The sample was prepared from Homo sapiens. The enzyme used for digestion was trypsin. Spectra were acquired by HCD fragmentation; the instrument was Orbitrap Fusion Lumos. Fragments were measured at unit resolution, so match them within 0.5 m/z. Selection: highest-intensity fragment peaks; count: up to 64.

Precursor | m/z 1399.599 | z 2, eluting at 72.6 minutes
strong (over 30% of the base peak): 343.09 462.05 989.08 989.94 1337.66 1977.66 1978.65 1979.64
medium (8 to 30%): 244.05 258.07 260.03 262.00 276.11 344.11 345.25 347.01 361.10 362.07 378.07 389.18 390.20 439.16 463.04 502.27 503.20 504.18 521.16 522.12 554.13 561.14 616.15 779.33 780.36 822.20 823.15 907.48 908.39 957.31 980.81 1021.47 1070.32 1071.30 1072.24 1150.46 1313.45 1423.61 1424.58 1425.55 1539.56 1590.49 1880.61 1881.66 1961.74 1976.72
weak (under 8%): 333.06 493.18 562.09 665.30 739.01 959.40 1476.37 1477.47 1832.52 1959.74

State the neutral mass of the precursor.
2797.183 Da; that is (m/z − 1.00728) times 2.

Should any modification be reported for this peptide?
Yes. Modification(s): carbamidomethylation on C1, carbamidomethylation on C4 and carbamidomethylation on C14.

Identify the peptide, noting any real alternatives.
C(cam)TVC(cam)WDPPEDDGGC(cam)EIQNYILEK, 99%

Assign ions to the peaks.
- y2, 276.11
- y3, 389.18
- y4, 502.27
- y5, 665.30
- y6, 779.33
- y7, 907.48
- y12, 1423.61
- y17, 1976.72
- y17^2+, 989.08
- b2, 262.00
- b3, 361.10
- b4, 521.16
- b6, 822.20
- y2-H2O, 258.07
- y17-NH3, 1959.74
- b2-H2O, 244.05
- b3-H2O, 343.09
- b4-H2O, 503.20
- a3, 333.06
- a4, 493.18
- b3 isotope, 362.07
- y6 isotope, 780.36

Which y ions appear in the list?
y2, y3, y4, y5, y6, y7, y12 and y17.

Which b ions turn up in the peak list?
b2, b3, b4 and b6.

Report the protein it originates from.
Titin (TTN, Q8WZ42), residues 19240 to 19262.